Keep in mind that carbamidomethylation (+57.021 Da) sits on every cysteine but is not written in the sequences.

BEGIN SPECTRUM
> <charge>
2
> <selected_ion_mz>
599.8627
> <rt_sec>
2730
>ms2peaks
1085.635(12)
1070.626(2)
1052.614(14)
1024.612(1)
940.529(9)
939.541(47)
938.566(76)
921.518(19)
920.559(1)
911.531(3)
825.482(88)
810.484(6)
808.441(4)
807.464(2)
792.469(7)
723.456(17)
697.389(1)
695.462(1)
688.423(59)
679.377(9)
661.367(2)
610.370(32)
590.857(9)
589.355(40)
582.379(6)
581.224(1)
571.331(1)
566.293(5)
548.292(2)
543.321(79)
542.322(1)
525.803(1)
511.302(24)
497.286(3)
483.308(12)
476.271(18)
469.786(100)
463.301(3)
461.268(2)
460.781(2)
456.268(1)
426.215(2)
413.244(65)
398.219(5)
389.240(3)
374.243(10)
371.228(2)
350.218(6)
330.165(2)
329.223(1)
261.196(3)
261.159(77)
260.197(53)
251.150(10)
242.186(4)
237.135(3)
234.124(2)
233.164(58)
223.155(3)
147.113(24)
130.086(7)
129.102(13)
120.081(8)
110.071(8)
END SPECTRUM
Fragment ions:
- 469.786: y8^2+
- 825.482: y7
- 543.321: y9^2+
- 261.159: b2
- 938.566: y8
- 413.244: y7^2+
- 688.423: y6
- 233.164: a2
- 260.197: y2
- 589.355: y5
- 610.370: b5
- 511.302: b4
- 147.113: y1
- 921.518: b8-H2O
- 476.271: y4
- 723.456: b6
- 1052.614: b9
- 129.102: y1-H2O
- 483.308: a4
- 1085.635: y9
- 251.150: internal LH
- 374.243: b3
- 590.857: p-H2O^2+
- 120.081: F immonium
- 110.071: H immonium
- 130.086: y1-NH3
- 792.469: b7-H2O
- 350.218: internal LHV
- 582.379: a5
- 810.484: b7
- 398.219: internal FLH
- 242.186: y2-H2O
- 389.240: y3
- 223.155: internal LH-CO
- 237.135: internal HV
- 497.286: internal FLHV
- 463.301: internal LHVL
- 807.464: y7-H2O
- 461.268: b8-H2O^2+
- 330.165: internal LSE
- 371.228: y3-H2O
- 460.781: y8-H2O^2+
- 1024.612: a9
- 920.559: y8-H2O
- 695.462: a6
What it could be:
  IFLHVLSELK [near certain, 99%]
Formula: C58H95N13O14
Precursor error: -1.1 ppm
Share of listed intensity explained: 91%

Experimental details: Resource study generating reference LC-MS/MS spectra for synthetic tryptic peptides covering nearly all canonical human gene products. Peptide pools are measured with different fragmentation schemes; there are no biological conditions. Conditions of this sample: run type: standard. Acquired with HCD fragmentation. Source: synthetic peptides.